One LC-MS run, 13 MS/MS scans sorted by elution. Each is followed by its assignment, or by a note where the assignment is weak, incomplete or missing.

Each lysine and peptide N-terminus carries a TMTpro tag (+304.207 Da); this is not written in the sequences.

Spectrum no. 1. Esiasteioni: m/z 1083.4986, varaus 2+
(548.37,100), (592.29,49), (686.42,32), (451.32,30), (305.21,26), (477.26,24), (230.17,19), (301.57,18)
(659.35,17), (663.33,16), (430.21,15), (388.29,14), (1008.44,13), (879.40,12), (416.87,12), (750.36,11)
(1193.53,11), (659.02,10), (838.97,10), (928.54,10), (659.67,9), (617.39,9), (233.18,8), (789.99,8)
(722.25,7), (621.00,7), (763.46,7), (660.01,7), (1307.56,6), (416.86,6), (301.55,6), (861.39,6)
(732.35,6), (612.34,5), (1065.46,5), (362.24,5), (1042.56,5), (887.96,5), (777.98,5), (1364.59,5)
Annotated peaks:
- whole tag, 305.21
- b1+, 362.24
- y1+, 451.32
- b2+, 477.26
- y2+, 548.37
- b3+, 592.29
- y3-H3PO4+, 617.39
- b4+, 663.33
- b5-H2O+, 732.35
- b5+, 750.36
- b6-H2O+, 861.39
- b6+, 879.40
- b7+, 1008.44
- b8+, 1065.46
- b9+, 1193.53
- b10+, 1307.56
- b11+, 1364.59
Peptide candidates:
#1 GDDASEEGQNGSS[+79.9663]PK (95%)
Bonds covered: 13 of 14

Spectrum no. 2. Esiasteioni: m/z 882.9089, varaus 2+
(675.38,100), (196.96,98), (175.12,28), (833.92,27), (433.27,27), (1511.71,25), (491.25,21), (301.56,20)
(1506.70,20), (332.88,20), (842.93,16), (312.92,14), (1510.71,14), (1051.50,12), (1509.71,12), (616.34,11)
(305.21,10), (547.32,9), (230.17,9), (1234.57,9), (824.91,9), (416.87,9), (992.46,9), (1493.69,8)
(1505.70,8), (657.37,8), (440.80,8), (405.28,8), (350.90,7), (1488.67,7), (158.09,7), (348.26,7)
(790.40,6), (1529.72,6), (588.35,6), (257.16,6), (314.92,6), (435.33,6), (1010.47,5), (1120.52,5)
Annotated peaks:
- y1-NH3+, 158.09
- y1+, 175.12
- y2-NH3+, 257.16
- whole tag, 305.21
- a1+, 405.28
- b1+, 433.27
- b2+, 547.32
- y6+, 588.35
- b3-H3PO4+, 616.34
- y7-H2O+, 657.37
- y7+, 675.38
- y8+, 790.40
- precursor-H3PO4++, 833.92
- b7-H3PO4+, 992.46
- y11+, 1051.50
- y12-H3PO4+, 1120.52
- y13-H3PO4+, 1234.57
Peptide candidates:
#1 QNS[+79.9663]SSSDSGGSIVR (95%)
Bonds covered: 7 of 13

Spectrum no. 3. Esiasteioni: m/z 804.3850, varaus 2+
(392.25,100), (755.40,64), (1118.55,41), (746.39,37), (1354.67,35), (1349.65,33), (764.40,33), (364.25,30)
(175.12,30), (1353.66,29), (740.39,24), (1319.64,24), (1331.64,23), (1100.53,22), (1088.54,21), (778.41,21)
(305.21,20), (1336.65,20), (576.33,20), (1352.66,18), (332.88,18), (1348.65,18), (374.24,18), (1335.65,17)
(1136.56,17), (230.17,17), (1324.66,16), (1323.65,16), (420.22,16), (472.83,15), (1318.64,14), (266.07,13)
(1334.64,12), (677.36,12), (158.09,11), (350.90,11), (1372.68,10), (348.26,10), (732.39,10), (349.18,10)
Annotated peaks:
- y1-NH3+, 158.09
- y1+, 175.12
- whole tag, 305.21
- y3+, 349.18
- a1+, 364.25
- b1+, 392.25
- y4+, 420.22
- b3+, 576.33
- y7+, 677.36
- b5-H3PO4+, 732.39
- precursor-H3PO4++, 755.40
- y8+, 778.41
- y12-H3PO4+, 1118.55
Peptide candidates:
#1 SPSSS[+79.9663]TGSIASSR (65%)
#2 SPSS[+79.9663]STGSIASSR (30%)
Localization is not certain.

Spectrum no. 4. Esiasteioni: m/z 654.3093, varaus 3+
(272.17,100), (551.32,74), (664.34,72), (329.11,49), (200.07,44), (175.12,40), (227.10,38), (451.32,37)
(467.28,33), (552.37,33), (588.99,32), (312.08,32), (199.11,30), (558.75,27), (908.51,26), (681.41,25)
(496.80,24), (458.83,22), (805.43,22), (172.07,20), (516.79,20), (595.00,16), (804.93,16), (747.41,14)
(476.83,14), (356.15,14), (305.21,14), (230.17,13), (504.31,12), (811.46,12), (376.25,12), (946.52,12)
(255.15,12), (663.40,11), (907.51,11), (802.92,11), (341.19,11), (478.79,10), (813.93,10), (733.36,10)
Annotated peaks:
- y1+, 175.12
- y2-NH3+, 255.15
- y2+, 272.17
- whole tag, 305.21
- y3-H3PO4+, 341.19
- b1+, 376.25
- b6++, 467.28
- b2+, 504.31
- b8-H3PO4++, 551.32
- y6-H3PO4+, 664.34
Peptide candidates:
#1 AQTTARVS[+79.9663]PPES[+79.9663]PR (85%)
#2 other (15%)
Bonds covered: 5 of 13

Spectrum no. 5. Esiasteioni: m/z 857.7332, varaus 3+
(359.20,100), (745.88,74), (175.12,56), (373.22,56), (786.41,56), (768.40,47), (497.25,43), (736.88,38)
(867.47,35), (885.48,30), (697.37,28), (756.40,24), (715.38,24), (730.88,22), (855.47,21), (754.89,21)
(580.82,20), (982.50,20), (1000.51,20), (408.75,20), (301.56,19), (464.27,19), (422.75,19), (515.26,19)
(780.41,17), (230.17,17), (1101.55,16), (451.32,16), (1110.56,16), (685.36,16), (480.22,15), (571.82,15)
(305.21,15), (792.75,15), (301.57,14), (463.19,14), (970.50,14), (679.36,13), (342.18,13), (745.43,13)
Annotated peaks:
- y1+, 175.12
- whole tag, 305.21
- y3-NH3+, 342.18
- y3+, 359.20
- b4-H3PO4++, 373.22
- b5-H3PO4++, 422.75
- y5-H3PO4+, 515.26
- b8-H3PO4++, 580.82
- y7-H3PO4+, 715.38
- b4-H3PO4+, 745.43
- b11-H3PO4++, 745.88
- y8-H3PO4+, 786.41
- y9-H3PO4+, 885.48
- y10-H3PO4+, 1000.51
Peptide candidates:
#1 RQSS[+79.9663]VTSQSQDVASLSS[+79.9663]PSR (75%)
#2 RQS[+79.9663]SVTSQSQDVASLSS[+79.9663]PSR (10%)
#3 RQSS[+79.9663]VTSQSQDVASLS[+79.9663]SPSR (5%)
Localization is not certain.

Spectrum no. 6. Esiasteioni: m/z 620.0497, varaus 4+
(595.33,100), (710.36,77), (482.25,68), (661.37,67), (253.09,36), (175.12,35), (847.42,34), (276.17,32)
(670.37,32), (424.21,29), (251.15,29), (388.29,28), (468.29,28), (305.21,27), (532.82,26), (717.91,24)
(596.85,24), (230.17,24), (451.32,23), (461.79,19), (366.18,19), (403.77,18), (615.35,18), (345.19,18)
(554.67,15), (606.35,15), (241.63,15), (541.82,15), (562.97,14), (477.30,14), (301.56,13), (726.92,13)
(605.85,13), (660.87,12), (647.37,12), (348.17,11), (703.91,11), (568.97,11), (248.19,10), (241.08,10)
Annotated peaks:
- y1+, 175.12
- y4-H3PO4++, 241.63
- int(LH), 251.15
- int(HD), 253.09
- y2+, 276.17
- whole tag, 305.21
- y3-H3PO4+, 345.19
- int(LHD), 366.18
- b2-H3PO4++, 403.77
- y7-H3PO4++, 424.21
- b3-H3PO4++, 468.29
- y4-H3PO4+, 482.25
- b4-H3PO4++, 532.82
- y5-H3PO4+, 595.33
- b5-H3PO4++, 596.85
- b6-H3PO4++, 661.37
- b6++, 710.36
- b7-H3PO4++, 717.91
- y7-H3PO4+, 847.42
Peptide candidates:
#1 S[+79.9663]KEEQELHDIHS[+79.9663]TR (95%)
Bonds covered: 3 of 13

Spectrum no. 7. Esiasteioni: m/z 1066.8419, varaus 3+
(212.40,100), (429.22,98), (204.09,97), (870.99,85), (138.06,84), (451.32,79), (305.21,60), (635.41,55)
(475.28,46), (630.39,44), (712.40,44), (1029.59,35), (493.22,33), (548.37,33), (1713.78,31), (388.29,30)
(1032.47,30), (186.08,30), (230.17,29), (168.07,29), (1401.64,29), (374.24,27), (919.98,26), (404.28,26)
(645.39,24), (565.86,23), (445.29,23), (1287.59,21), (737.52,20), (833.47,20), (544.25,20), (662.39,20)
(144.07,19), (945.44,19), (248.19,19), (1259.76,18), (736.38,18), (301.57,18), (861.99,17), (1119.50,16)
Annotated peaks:
- whole tag, 305.21
- y4-CH4SO+, 429.22
- y4+, 493.22
- y5-CH4SO+, 544.25
- b6-H3PO4++, 662.39
- b1+, 737.52
- y9-CH4SO+, 945.44
- y10-CH4SO+, 1032.47
- y11-CH4SO+, 1119.50
- y13-CH4SO+, 1287.59
- y15-CH4SO+, 1401.64
- y18-CH4SO+, 1713.78
Peptide candidates:
#1 KM[+15.9949]S[+79.9663]LQEPSQGGPASSSNSLDM[+15.9949]NGR (50%)
#2 other (50%)

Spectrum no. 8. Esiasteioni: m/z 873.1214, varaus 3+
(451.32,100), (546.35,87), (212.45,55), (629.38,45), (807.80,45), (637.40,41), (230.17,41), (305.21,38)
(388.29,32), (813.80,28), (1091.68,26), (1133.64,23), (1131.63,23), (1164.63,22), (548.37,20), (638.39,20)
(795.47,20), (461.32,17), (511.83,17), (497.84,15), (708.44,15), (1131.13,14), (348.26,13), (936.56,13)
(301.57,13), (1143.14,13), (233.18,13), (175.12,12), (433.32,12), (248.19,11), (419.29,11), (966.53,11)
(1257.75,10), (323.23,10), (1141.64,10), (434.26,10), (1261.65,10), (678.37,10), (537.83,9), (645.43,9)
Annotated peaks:
- whole tag, 305.21
- y1+, 451.32
- b1+, 461.32
- b3++, 511.83
- b4-H3PO4++, 546.35
- y2+, 637.40
- b6-H3PO4++, 678.37
- y3+, 708.44
- y4+, 795.47
- y6+, 966.53
- b4-H3PO4+, 1091.68
- y8+, 1164.63
Peptide candidates:
#1 RKES[+79.9663]PS[+79.9663]PTGNSAWK (98%)
Bonds covered: 8 of 13

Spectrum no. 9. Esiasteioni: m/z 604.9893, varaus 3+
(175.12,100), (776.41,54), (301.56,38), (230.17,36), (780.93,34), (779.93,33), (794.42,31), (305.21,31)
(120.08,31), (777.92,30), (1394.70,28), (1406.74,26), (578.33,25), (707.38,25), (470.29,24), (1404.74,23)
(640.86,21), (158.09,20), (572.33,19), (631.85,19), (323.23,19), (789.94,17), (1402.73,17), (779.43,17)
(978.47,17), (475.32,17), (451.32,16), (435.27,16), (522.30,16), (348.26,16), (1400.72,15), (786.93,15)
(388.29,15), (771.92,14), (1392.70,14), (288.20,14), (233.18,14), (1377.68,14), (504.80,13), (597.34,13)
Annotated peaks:
- imm F, 120.08
- y1-NH3+, 158.09
- y1+, 175.12
- y2+, 288.20
- whole tag, 305.21
- y3+, 435.27
- b3++, 470.29
- b4-H3PO4++, 504.80
- y4+, 522.30
- precursor-H3PO4+++, 572.33
- b6-H3PO4++, 597.34
- b7-H3PO4++, 640.86
- y6+, 707.38
- y7-H3PO4+, 776.41
- y9-H3PO4+, 978.47
Peptide candidates:
#1 KSDS[+79.9663]NASFLR (95%)
Bonds covered: 6 of 9

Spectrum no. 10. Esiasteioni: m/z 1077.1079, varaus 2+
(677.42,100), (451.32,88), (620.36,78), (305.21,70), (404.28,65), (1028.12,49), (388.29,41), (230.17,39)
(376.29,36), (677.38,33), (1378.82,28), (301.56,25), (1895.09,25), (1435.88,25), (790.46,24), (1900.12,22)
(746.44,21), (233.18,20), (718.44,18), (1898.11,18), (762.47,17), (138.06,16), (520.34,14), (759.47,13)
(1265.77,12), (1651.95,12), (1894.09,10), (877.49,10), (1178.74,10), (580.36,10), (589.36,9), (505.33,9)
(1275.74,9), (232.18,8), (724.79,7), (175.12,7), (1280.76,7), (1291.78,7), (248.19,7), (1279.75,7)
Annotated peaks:
- whole tag, 305.21
- a1+, 376.29
- b1+, 404.28
- y1+, 451.32
- b2+, 505.33
- int(SK), 520.34
- y2+, 580.36
- b3+, 620.36
- b4+, 677.38
- y3+, 677.42
- y8-H3PO4++, 718.44
- y4-H3PO4+, 746.44
- a5+, 762.47
- b5+, 790.46
- b6+, 877.49
- precursor-H3PO4++, 1028.12
- y5-H3PO4+, 1178.74
- y6-H3PO4+, 1265.77
- b7-H2O+, 1291.78
- b8-H3PO4+, 1378.82
- y8-H3PO4+, 1435.88
- y10-H3PO4+, 1651.95
Peptide candidates:
#1 VTDGISKS[+79.9663]PEK (99%)
Bonds covered: 9 of 10

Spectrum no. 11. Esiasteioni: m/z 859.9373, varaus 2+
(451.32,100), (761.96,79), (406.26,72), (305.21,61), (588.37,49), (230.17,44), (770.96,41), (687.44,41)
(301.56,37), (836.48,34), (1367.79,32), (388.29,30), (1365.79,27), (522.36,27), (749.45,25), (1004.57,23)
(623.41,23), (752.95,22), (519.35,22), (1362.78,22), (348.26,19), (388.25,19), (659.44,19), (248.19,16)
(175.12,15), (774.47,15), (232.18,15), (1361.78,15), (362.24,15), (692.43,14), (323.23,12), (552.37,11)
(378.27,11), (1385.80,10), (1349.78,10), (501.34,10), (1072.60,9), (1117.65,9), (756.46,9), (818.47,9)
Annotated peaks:
- whole tag, 305.21
- a1+, 378.27
- b1+, 406.26
- y1+, 451.32
- b2-H2O+, 501.34
- b2+, 519.35
- y2+, 522.36
- b3-H3PO4+, 588.37
- y3+, 623.41
- b4-H3PO4+, 687.44
- y4-H3PO4+, 692.43
- y5-H3PO4+, 749.45
- b5-H3PO4+, 774.47
- y6-H3PO4+, 836.48
Peptide candidates:
#1 TIS[+79.9663]VSGS[+79.9663]TAK (95%)
Bonds covered: 5 of 9

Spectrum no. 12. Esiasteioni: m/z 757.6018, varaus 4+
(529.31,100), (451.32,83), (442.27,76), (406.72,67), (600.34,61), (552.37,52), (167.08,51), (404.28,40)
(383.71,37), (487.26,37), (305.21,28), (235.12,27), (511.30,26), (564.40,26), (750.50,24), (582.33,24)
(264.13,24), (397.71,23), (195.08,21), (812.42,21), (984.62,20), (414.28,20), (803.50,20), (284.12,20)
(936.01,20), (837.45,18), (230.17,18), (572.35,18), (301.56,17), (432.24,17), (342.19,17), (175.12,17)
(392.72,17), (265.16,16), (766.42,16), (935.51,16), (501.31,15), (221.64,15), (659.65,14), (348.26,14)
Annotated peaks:
- b1++, 221.64
- b2++, 265.16
- int(PGE), 284.12
- whole tag, 305.21
- b4++, 342.19
- b5-H2O++, 397.71
- b5++, 406.72
- a1+, 414.28
- b1+, 442.27
- y1+, 451.32
- a2+, 501.31
- b2-H2O+, 511.30
- b2+, 529.31
- y2+, 552.37
- b5+, 812.42
Peptide candidates:
#1 HSPGEIT[+79.9663]GPGGHFM[+15.9949]TSDS[+79.9663]SLTK (15%)
#2 HSPGEITGPGGHFM[+15.9949]TS[+79.9663]DS[+79.9663]SLTK (10%)
#3 HSPGEIT[+79.9663]GPGGHFM[+15.9949]TS[+79.9663]DSSLTK (10%)
#4 HSPGEITGPGGHFM[+15.9949]TSDS[+79.9663]S[+79.9663]LTK (10%)
#5 other (55%)
Localization is not certain.

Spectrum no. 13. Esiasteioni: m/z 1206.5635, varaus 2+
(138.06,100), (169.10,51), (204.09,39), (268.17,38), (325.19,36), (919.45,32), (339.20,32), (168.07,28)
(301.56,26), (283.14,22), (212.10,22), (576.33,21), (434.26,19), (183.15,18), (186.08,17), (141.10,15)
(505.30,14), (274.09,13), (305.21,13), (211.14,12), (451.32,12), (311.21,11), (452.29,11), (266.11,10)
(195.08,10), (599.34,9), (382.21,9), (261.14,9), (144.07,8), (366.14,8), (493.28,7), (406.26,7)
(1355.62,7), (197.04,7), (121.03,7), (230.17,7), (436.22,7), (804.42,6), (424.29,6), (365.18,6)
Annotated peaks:
- y2+, 261.14
- whole tag, 305.21
- a1+, 406.26
- b1+, 434.26
- b2+, 505.30
- b3+, 576.33
- y6+, 599.34
- b6+, 804.42
- b7+, 919.45
Peptide candidates:
#1 EAAGGNDSSGATS[+79.9663]PINPAVALE (55%)
#2 EAAGGNDS[+79.9663]SGATSPINPAVALE (15%)
#3 EAAGGNDSS[+79.9663]GATSPINPAVALE (10%)
#4 EAAGGNDSSGAT[+79.9663]SPINPAVALE (5%)
Localization is not certain.

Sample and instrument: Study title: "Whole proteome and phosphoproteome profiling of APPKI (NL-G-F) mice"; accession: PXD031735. In terms of species, the sample is from Mus musculus. The sample: material: brain. Digest: trypsin. Instrument: Q Exactive HF (fragmentation by HCD).